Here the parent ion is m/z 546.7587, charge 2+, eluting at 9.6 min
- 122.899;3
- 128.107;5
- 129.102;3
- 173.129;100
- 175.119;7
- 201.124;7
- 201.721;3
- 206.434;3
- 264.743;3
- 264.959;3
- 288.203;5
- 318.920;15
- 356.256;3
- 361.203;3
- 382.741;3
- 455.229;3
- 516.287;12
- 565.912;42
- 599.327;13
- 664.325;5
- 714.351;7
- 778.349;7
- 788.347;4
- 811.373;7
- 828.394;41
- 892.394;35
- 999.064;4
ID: SINDM(+15.99)NNLR
Posterior probability: 0.99
Mods: oxidation on M5
Calculated mass: 1091.5030 Da
Precursor error: -0.1 ppm
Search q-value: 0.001
Protein: Methyl-accepting chemotaxis receptor,MCP family (CD630_05380, Q188Y1)
Position in protein: 42-50
Species: Clostridioides difficile
Precursor neutral mass: 1091.503 Da
Order not shown by the fragments: S1-I2, D4-M5
Annotation:
a_2 173.129
y_7-64 828.394
y_7 892.394
y_5-64 599.327
y_4 516.287
b_2 201.124
y_6 778.349
y_1 175.119
y_6-64 714.351
y_2 288.203

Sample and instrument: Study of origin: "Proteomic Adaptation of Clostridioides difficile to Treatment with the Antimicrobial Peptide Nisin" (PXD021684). organism=Clostridioides difficile 630. The study follows the proteome of Clostridioides difficile 630Δerm adapting to a sublethal dose of the antimicrobial peptide nisin. Cultures in three biological replicates were sampled before treatment and 90 and 180 min after nisin addition. Cytosolic and membrane-enriched fractions were analysed separately by gel-based LC-MS/MS. Sample conditions: strain: 630Δerm; genotype: wild type; material: cells; medium: brain heart infusion; treatment: none (control, before nisin); time: 0 min; extract: membrane fraction; method: Q Exactive, top10 DDA. Digested with trypsin. Fragmentation mode: HCD.